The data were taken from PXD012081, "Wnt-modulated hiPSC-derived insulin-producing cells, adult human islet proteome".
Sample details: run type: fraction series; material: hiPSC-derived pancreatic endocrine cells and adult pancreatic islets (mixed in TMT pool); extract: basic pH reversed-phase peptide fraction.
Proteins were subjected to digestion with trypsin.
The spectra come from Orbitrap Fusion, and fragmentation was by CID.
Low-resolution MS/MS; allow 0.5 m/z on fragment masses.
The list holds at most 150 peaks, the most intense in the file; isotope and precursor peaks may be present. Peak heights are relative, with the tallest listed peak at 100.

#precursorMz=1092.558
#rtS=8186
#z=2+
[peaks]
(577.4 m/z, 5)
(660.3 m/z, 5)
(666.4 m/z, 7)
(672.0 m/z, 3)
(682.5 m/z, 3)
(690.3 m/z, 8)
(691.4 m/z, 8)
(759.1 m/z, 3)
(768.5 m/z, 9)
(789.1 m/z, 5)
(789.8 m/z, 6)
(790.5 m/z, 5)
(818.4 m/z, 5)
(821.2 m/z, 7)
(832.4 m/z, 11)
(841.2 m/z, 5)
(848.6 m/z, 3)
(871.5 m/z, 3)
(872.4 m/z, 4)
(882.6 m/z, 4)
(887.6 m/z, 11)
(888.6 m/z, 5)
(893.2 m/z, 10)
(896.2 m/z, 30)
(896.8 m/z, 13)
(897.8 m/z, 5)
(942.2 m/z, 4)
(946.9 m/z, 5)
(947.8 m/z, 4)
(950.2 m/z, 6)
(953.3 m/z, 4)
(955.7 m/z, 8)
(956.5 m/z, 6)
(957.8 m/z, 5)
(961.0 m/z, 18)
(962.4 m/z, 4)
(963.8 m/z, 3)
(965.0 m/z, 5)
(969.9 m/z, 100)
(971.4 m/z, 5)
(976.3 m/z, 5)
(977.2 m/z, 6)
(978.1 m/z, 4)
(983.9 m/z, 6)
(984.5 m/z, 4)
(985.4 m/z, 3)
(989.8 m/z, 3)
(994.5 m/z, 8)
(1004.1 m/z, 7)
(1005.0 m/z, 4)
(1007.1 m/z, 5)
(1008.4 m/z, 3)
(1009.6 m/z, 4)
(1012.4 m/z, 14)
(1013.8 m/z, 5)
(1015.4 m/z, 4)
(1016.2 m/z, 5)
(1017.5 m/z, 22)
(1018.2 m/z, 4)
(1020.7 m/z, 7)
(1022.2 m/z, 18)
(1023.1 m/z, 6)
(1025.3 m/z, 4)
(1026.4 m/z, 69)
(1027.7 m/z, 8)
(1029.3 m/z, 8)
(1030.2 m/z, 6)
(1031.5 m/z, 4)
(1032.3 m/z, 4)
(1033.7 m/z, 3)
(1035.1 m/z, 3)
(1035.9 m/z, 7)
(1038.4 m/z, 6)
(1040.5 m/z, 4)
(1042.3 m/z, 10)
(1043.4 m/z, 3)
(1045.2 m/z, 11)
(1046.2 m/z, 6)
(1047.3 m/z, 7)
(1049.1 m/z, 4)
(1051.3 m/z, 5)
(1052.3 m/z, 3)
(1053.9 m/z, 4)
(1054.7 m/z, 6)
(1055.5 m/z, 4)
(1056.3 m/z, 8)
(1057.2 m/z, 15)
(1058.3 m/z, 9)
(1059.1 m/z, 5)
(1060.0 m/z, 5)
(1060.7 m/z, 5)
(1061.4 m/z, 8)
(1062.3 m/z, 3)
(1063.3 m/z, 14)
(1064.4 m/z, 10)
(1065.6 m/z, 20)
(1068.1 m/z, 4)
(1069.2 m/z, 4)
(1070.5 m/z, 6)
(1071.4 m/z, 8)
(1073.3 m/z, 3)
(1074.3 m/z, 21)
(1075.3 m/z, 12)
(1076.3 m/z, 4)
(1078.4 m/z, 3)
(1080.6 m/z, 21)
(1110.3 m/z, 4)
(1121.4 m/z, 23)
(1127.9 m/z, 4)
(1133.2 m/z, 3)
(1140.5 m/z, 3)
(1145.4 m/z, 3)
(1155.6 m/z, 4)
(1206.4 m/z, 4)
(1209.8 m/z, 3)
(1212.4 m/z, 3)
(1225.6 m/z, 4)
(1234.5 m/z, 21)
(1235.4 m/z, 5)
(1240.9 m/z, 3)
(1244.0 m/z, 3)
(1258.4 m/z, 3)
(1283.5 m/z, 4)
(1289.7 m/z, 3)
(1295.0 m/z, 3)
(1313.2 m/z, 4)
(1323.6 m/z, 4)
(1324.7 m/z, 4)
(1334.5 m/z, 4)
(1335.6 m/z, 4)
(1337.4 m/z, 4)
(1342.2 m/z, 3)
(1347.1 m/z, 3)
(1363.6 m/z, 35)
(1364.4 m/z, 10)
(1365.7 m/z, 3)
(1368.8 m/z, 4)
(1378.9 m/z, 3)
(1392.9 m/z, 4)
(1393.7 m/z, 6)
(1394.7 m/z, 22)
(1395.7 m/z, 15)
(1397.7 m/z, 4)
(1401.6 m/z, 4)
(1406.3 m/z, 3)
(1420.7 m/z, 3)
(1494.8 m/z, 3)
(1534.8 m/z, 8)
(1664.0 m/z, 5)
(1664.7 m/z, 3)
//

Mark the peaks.
y7 at 821.2; b13++ at 832.4; b6 at 893.2; y8 at 950.2; b15++ at 969.9; b7 at 1022.2; b7 iso1 at 1023.1; b16++ at 1026.4; y9-H2O at 1045.2; y9 at 1063.3; y9 iso1 at 1064.4; b8 at 1121.4; b9 at 1234.5; b9 iso1 at 1235.4; b10 at 1363.6

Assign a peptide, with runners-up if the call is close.
  (tmt)-LGEHNIEVLEGNEQFIN, probability 99%

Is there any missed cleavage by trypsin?
Missed cleavages: none.

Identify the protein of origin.
Serine protease 1 (PRSS1, P07477), residues 73 to 89; it is shared, with other genes numbering 2.

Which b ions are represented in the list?
b6, b7, b8, b9, b10, b13, b15 and b16.